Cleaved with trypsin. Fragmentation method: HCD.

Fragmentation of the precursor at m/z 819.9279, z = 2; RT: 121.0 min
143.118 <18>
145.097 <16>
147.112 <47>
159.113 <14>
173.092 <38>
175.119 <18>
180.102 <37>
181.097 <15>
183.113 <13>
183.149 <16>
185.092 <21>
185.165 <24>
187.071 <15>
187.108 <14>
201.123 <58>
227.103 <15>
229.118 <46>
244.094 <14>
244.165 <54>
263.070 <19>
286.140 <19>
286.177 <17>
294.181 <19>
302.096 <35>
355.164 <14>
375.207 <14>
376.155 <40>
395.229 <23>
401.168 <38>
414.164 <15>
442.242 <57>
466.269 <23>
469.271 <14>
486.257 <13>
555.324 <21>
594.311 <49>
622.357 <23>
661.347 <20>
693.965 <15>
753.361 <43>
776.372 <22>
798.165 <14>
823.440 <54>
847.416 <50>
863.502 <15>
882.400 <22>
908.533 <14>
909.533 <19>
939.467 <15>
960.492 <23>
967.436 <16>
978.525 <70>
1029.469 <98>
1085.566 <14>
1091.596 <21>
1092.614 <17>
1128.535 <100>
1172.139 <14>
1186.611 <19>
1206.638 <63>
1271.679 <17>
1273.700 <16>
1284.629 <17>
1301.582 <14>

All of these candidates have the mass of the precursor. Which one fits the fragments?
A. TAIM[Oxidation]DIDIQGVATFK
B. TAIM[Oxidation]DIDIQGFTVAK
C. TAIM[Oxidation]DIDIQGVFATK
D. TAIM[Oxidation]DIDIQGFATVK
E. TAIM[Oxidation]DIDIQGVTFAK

The answer is A, TAIM[Oxidation]DIDIQGVATFK. The counts of b and y ions that match are 11 for A, 8 for B, 9 for C, 8 for D and 9 for E.

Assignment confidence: high
Identified fragments:
y1 147.112
y2 294.181
y3 395.229
y4 466.269
y6 622.357
y8 863.502
y9 978.525
y10 1091.596
y11 1206.638
b2 173.092
b3 286.177
a2 145.097
int IM[Oxidation]D 376.155